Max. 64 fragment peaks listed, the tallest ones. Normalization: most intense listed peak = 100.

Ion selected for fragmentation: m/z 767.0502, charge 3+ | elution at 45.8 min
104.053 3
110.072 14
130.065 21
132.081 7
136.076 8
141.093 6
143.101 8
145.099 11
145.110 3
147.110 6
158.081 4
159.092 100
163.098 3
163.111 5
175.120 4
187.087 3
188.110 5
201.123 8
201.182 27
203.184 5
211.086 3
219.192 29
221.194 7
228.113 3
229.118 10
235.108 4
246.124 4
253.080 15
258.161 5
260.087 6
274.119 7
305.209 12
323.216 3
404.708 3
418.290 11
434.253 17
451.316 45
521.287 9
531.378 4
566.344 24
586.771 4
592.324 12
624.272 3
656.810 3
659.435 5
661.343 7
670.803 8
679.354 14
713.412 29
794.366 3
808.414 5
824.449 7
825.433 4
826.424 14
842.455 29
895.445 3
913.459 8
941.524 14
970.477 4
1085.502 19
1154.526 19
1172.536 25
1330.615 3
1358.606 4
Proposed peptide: (itraq8)-ESASFSGDSWVEFDK(itraq8)
Est. probability: 99%
Alternatives: -
Theoretical neutral mass: 2298.1266 Da
Precursor error: +1.0 ppm
Intensity explained: 65%
From protein: Putative basement membrane-specific heparan sulfate proteoglycan core protein isoform X11 (C7M84_005268, A0A3R7SUV3)
Location: 2218-2232
Species: Penaeus vannamei
Stretches of unproven order: none
Ion assignments:
159.092: imm. W
201.123: internal VE-CO
229.118: internal VE
235.108: internal SF
246.124: internal SW-CO
260.087: internal SGD
274.119: internal SW
305.209: cleaved tag
434.253: b1
451.316: y1
521.287: b2
566.344: y2
592.324: b3
661.343: b4-H2O
679.354: b4
713.412: y3
808.414: b5-H2O
824.449: y4-H2O
825.433: y4-NH3
826.424: b5
842.455: y4
895.445: b6-H2O
913.459: b6
941.524: y5
970.477: b7
1085.502: b8
1154.526: b9-H2O
1172.536: b9
1330.615: a10
1358.606: b10

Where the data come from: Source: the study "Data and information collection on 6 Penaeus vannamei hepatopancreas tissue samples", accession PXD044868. Species sampled: Penaeus vannamei. Digestion protease: trypsin. Instrument | Q Exactive HF.